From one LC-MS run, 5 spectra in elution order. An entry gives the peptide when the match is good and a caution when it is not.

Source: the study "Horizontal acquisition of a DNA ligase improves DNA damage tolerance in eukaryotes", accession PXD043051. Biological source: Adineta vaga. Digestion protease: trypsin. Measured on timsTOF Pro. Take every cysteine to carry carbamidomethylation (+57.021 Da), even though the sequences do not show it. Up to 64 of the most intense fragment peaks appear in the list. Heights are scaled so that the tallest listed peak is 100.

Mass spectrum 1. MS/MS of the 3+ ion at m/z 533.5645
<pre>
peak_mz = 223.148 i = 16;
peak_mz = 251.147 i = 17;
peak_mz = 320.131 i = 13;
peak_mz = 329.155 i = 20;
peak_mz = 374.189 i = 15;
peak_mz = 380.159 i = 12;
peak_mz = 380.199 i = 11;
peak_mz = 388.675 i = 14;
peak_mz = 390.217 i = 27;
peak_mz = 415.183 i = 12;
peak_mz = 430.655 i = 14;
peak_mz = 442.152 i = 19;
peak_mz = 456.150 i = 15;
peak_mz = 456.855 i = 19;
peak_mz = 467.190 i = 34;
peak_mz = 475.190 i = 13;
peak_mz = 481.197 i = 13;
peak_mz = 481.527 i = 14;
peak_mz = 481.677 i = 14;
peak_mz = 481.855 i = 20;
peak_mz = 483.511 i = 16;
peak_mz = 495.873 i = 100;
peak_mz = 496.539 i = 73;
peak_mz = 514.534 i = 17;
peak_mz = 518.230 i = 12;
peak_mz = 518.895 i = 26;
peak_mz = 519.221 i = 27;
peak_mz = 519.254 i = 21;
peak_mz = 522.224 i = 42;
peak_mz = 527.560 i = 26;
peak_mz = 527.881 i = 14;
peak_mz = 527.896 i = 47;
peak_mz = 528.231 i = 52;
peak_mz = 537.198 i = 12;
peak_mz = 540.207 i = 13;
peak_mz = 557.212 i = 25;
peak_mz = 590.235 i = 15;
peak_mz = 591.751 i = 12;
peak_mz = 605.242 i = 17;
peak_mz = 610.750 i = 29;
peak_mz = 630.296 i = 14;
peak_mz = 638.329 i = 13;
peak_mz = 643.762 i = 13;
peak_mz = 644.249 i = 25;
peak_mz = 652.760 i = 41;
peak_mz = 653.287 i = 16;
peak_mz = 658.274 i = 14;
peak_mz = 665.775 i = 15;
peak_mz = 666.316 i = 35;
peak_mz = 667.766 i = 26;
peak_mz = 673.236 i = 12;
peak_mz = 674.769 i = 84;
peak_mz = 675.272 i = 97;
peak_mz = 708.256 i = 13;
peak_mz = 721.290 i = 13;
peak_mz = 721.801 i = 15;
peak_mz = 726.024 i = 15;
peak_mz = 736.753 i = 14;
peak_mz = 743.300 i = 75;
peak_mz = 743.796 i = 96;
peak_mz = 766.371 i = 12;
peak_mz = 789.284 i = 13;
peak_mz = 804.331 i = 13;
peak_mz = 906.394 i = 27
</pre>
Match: IHEKEEEFENTR + a calcium ion in place of two protons (+37.947 Da) (site open) (0.90)
Peaks accounted for:
251.147,b2
380.199,b3
390.217,y3
467.190,b7++
481.677,y7++
495.873,y11+++
519.254,y4
527.560,precursor-H2O+++
527.881,precursor-NH3+++
527.896,precursor-H2O+++ 13C
528.231,precursor-H2O+++ 13C2
537.198,y8-H2O++
605.242,b9++
665.775,y10-H2O++
666.316,y5
674.769,y10++
675.272,y10++ 13C
743.300,y11++
743.796,y11++ 13C
804.331,b6

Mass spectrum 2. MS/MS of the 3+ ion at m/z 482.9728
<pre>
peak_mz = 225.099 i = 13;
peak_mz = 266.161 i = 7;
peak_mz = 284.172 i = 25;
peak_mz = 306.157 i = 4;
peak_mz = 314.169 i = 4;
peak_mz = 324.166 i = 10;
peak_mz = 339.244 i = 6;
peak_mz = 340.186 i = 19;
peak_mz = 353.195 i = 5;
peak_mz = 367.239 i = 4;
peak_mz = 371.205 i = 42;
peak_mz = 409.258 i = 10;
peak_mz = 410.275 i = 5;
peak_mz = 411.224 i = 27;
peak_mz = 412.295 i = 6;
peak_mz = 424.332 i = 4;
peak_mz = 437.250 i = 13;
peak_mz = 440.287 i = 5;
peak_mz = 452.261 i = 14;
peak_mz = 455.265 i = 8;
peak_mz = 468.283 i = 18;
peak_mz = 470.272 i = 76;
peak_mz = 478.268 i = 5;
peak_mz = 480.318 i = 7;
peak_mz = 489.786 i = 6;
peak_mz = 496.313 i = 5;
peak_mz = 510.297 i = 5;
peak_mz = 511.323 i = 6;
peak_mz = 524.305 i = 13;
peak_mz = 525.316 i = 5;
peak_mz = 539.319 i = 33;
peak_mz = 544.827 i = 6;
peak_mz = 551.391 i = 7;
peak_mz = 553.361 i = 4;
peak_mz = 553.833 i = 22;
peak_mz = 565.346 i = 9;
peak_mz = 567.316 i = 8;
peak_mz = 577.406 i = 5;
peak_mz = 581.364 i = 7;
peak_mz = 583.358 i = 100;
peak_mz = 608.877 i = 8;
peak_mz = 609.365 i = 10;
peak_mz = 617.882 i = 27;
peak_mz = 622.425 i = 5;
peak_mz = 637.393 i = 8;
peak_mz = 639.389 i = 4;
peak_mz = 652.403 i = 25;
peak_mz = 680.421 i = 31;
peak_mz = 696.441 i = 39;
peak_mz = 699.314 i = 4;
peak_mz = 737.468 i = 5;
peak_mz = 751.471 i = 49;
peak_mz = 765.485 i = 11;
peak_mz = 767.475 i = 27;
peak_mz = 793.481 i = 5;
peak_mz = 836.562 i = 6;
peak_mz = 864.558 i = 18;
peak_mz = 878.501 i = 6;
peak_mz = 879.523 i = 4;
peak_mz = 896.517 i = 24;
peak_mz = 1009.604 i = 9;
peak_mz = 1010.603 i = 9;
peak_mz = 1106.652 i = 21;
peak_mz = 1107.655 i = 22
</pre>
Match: VVK[+14.0157]PLEALLVSHK (0.55); something unlisted (0.45)
Peaks accounted for:
225.099,int(SH)
266.161,y2-H2O
284.172,y2
306.157,int(VSH-H2O)
314.169,int(LEA)
324.166,int(VSH)
340.186,int(PLE)
353.195,y3-H2O
367.239,b7-H2O++
371.205,y3
411.224,int(PLEA)
437.250,int(LVSH)
452.261,y4-H2O
470.272,y4
480.318,b9-H2O++
524.305,int(PLEAL)
544.827,y10-H2O++
551.391,b5
553.833,y10++
565.346,y5-H2O
583.358,y5
637.393,int(PLEALL)
696.441,y6
751.471,b7
767.475,y7
836.562,a8
864.558,b8
878.501,y8-H2O
896.517,y8
1009.604,y9
1010.603,y9 13C
1106.652,y10
1107.655,y10 13C

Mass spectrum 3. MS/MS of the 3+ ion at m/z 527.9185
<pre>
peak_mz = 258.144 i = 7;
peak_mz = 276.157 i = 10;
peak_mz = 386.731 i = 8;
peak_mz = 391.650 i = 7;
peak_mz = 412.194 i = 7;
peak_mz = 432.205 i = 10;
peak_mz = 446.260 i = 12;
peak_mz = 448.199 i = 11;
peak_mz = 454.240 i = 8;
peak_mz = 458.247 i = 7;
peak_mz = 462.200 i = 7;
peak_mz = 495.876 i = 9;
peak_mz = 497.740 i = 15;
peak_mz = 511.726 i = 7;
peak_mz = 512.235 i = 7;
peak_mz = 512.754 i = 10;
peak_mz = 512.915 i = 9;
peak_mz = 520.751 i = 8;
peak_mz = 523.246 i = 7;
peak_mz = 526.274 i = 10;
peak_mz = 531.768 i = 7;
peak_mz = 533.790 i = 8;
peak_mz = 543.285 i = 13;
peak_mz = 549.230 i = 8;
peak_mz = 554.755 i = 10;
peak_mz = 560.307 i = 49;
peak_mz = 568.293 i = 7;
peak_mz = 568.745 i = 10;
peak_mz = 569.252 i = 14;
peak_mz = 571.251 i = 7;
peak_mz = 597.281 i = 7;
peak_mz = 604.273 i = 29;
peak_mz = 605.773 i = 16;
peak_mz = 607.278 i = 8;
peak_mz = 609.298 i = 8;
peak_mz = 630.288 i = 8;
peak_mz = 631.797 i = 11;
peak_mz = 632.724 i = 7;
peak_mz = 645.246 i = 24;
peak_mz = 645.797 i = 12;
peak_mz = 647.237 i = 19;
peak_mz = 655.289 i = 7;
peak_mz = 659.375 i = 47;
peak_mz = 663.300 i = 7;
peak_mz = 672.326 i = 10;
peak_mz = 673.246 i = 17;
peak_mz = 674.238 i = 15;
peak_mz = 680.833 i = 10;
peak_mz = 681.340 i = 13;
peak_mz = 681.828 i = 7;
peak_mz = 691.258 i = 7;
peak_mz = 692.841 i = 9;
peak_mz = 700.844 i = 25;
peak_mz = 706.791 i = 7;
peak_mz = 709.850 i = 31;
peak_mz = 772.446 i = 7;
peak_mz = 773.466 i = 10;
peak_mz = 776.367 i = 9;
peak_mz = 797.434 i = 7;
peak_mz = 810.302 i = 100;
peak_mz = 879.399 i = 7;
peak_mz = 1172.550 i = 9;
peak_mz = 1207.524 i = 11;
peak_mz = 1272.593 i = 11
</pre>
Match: YGIDAEHIVNAVEK, carrying an aluminium ion in place of three protons (+23.958 Da) at an undetermined site (0.90)
Peaks accounted for:
258.144,y2-H2O
276.157,y2
386.731,y7++
446.260,y4
462.200,b8++
511.726,b9++
523.246,y9-NH3++
531.768,y9++
543.285,y5-NH3
560.307,y5
568.745,b10++
604.273,b11++
645.246,a6
659.375,y6
672.326,y12-H2O++
673.246,b6
681.340,y12++
700.844,y13-H2O++
709.850,y13++
772.446,y7
810.302,b7
1207.524,b11

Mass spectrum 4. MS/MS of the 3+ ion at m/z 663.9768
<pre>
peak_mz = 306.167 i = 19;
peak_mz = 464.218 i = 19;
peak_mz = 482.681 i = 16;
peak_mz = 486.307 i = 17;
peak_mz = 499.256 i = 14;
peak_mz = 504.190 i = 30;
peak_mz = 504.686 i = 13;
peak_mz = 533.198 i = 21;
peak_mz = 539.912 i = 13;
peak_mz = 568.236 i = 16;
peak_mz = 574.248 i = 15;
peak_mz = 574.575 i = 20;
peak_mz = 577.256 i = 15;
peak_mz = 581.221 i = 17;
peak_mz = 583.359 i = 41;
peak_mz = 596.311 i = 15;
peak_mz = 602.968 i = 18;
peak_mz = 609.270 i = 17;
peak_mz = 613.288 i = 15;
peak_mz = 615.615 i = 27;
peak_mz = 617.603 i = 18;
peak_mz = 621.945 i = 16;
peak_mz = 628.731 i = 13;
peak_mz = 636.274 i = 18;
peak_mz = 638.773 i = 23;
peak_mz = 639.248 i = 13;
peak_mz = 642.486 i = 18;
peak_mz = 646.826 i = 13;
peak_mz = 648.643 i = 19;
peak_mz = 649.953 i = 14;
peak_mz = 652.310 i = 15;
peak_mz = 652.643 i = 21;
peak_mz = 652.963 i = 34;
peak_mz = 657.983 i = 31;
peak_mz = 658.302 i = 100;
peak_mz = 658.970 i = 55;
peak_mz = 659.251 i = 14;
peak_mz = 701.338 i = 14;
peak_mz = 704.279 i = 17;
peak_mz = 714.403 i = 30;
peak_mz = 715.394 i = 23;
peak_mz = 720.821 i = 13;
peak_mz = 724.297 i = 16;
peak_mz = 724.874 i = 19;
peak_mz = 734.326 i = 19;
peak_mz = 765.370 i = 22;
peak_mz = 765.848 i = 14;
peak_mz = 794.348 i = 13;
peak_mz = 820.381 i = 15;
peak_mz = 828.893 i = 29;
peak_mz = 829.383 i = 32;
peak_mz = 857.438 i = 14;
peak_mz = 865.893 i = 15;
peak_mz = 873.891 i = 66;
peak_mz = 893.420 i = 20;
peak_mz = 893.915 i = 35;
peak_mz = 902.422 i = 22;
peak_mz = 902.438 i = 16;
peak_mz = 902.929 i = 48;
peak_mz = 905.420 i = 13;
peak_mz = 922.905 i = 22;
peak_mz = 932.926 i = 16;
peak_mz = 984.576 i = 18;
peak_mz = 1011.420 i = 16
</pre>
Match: WFQQTYDGVIMPGGKPK plus a calcium ion in place of two protons (+37.947 Da), site not determined (0.40); something unlisted (0.60)
Peaks accounted for:
486.307,y5
583.359,y6
657.983,precursor-H2O+++
658.302,precursor-NH3+++
714.403,y7
820.381,y15-NH3++
828.893,y15++
873.891,b15++
893.420,y16-H2O++
893.915,y16-NH3++
902.422,y16++

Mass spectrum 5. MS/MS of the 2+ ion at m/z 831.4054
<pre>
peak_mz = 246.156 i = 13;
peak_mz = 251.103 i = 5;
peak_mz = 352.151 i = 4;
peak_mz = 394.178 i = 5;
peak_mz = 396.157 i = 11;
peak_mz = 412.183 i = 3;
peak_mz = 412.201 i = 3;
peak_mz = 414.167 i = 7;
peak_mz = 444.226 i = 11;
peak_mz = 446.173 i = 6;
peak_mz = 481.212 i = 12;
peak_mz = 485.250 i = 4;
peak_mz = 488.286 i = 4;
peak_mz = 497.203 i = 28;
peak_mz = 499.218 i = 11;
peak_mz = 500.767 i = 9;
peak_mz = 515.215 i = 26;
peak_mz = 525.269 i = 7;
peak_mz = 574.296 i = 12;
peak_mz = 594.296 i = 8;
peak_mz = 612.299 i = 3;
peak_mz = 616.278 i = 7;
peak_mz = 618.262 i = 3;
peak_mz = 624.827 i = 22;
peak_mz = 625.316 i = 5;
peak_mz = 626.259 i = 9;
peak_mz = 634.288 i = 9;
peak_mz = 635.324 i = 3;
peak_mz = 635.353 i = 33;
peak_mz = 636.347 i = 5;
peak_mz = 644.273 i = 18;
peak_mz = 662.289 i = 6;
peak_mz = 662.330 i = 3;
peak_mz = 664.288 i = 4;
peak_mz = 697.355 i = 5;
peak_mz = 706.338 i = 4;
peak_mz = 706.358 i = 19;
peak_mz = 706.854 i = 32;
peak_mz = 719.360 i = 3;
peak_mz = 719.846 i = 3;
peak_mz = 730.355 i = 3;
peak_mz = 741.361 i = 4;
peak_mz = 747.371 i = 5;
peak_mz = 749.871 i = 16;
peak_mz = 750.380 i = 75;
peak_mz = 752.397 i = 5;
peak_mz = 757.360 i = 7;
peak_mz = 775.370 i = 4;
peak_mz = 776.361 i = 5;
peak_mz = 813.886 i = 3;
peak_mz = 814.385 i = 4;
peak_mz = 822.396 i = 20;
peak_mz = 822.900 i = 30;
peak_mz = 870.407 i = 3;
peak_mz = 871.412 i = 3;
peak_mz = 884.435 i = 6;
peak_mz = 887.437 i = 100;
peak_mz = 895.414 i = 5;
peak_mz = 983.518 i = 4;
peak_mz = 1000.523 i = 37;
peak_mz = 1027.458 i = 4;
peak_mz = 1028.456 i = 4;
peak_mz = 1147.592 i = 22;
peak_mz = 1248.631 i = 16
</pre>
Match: YSYTFIHDFLEAR (0.75); something unlisted (0.25)
Peaks accounted for:
246.156,y2
251.103,b2
352.151,int(SYT)
396.157,b3-H2O
414.167,b3
444.226,y7++
488.286,y4
497.203,b4-H2O
499.218,int(SYTF)
500.767,y8++
515.215,b4
525.269,int(YTFI)
574.296,y9++
624.827,y10++
634.288,a5
635.353,y5
644.273,b5-H2O
662.289,b5
697.355,y11-H2O++
706.358,y11++
741.361,y12-NH3++
747.371,a6
749.871,y12++
750.380,y6
757.360,b6-H2O
775.370,b6
822.396,precursor-H2O++
822.900,precursor-NH3++
870.407,y7-NH3
887.437,y7
1000.523,y8
1027.458,b8
1028.456,b8 13C
1147.592,y9
1248.631,y10